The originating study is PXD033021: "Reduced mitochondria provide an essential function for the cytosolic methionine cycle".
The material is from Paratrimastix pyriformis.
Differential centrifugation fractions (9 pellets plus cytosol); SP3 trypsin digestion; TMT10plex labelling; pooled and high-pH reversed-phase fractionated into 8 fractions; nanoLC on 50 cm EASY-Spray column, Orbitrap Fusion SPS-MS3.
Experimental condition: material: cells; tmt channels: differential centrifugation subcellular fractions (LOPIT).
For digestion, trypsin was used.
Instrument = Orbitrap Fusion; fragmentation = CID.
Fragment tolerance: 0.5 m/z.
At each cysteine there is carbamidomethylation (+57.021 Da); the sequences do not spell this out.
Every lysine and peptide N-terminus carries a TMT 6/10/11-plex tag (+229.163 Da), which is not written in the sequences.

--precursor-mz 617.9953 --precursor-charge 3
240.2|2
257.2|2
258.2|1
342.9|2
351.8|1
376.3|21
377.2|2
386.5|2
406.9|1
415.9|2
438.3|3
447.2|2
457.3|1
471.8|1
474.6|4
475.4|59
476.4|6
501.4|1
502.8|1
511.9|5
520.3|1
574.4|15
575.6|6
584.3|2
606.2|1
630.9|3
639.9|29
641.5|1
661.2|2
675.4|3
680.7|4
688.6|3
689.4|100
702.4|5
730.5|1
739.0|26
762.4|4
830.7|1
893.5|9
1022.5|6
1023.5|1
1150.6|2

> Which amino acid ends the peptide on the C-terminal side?
Lysine, K.

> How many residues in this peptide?
Its length is 12 residues.

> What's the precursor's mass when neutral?
1850.964 Da, from (m/z − 1.00728) × 3.

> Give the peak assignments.
y1 = 376.3, y2 = 475.4, y3 = 574.4, y4 = 702.4, b4 = 661.2, b5 = 762.4, b6 = 893.5, b6^2+ = 447.2, b7 = 1022.5, b7^2+ = 511.9, b8^2+ = 575.6, b9^2+ = 639.9, b10^2+ = 689.4, b11^2+ = 739.0, b6-H2O^2+ = 438.3, b9-H2O^2+ = 630.9, y1 M+1 = 377.2, y2 M+1 = 476.4, b7 M+1 = 1023.5

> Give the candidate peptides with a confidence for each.
  EAACTMEQQVVK: 99%

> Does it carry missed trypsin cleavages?
Count: 0.